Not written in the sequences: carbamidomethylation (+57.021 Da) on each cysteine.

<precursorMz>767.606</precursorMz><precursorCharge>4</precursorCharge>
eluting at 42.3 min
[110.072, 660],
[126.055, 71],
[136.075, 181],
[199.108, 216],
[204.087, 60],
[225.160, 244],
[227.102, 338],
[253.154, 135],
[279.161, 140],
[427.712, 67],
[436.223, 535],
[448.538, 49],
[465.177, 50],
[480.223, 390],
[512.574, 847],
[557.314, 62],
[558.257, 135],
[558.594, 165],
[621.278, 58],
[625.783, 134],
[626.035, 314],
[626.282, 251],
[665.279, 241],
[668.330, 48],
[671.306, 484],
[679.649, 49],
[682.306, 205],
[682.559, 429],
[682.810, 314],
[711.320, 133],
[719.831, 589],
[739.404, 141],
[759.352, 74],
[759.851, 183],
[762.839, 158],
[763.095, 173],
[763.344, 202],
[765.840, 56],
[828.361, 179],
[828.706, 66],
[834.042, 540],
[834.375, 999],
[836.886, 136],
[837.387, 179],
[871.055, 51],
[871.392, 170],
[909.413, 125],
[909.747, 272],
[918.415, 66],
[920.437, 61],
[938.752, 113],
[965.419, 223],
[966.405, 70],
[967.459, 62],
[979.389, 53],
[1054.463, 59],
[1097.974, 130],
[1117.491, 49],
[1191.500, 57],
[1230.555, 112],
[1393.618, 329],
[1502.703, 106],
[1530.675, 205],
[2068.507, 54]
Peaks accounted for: y4 at 557.314; y4++ at 279.161; y7++ at 436.223; y9++ at 558.257; y11++ at 671.306; y12++ at 719.831; y12+++ at 480.223; y13+++ at 512.574; y14++ at 836.886; y15++ at 918.415; y19+++ at 763.344; y21+++ at 834.042; y23+++ at 909.413; y23++++ at 682.306; y7-NH3++ at 427.712; y12-NH3++ at 711.320; y13-H2O++ at 759.352; y13-NH3++ at 759.851; int PE-CO at 199.108; int PE at 227.102; int PPPEED at 665.279; Imm-H at 110.072; Imm-Y at 136.075; y23++++ iso1 at 682.559; y23++++ iso2 at 682.810; y21+++ iso1 at 834.375; y14++ iso1 at 837.387; y23+++ iso1 at 909.747
Likeliest peptide: [+42.0106]-VLSPEPDHDSLYHPPPEEDQGEERPR
Confidence: high
Modifications: acetylation on the N-terminus | Explained intensity: 67% | Backbone bonds with an ion: 11 of 25 | Protein: Proline-rich acidic protein 1 (PRAP1, Q96NZ9) | Residues: 102-127 | Precursor neutral mass: 3066.395 Da | Residues the ladder does not order: V1-S3, P4-E5, P6-D7, H8-L11, P16-E17, E18-D19, Q20-E22, E23-R26

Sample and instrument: Sample from Homo sapiens. Fragmentation was carried out by HCD.